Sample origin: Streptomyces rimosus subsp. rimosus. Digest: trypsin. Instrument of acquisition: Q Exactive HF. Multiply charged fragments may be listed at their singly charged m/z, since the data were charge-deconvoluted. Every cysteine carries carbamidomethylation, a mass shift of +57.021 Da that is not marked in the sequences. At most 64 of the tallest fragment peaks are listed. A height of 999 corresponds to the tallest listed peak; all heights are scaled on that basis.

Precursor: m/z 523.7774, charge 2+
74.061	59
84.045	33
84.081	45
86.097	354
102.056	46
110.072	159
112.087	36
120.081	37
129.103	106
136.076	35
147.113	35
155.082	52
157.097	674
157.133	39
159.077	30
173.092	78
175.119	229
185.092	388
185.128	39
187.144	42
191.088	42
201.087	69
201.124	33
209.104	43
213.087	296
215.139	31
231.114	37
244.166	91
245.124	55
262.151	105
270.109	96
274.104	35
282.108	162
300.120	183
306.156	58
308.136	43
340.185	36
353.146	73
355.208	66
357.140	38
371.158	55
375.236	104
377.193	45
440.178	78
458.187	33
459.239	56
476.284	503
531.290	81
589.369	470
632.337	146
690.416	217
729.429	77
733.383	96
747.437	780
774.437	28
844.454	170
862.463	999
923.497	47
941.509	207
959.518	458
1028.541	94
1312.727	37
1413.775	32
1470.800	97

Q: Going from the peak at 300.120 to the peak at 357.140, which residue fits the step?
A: The residue matching the gap of 57.020 is glycine (G), residue mass 57.021.

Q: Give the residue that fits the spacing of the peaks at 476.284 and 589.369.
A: The interval measures 113.085 and matches leucine or isoleucine (L/I), residue mass 113.084.

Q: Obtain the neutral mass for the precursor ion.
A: 1045.540 Da, calculated as (m/z − 1.00728) × 2.

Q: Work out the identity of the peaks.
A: immonium T (74.061), immonium L/I (86.097), immonium R-NH3 (112.087), a2 (157.097), int(GT) (159.077), y1 (175.119), b2 (185.092), int(TI-CO) (187.144), int(LS) (201.124), int(PD) (213.087), int(TI) (215.139), y2-NH3 (245.124), y2 (262.151), int(PDG) (270.109), int(DGT) (274.104), b3-H2O (282.108), b3 (300.120), b4 (357.140), int(PDGT) (371.158), y3 (375.236), b5-H2O (440.178), b5 (458.187), y4 (476.284), y5 (589.369), y6 (690.416), y7-H2O (729.429), y7 (747.437), y8-H2O (844.454), y8 (862.463), y9-H2O (941.509), y9 (959.518)

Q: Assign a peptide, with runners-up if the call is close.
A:
1. SPDGTITLSR: secure

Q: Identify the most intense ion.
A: The peak at m/z 862.463 is the ion y8, which here means the last 8 residues (DGTITLSR), charge 1+.

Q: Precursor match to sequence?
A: Using the theoretical m/z of 523.7775, one obtains an error of -0.1 ppm.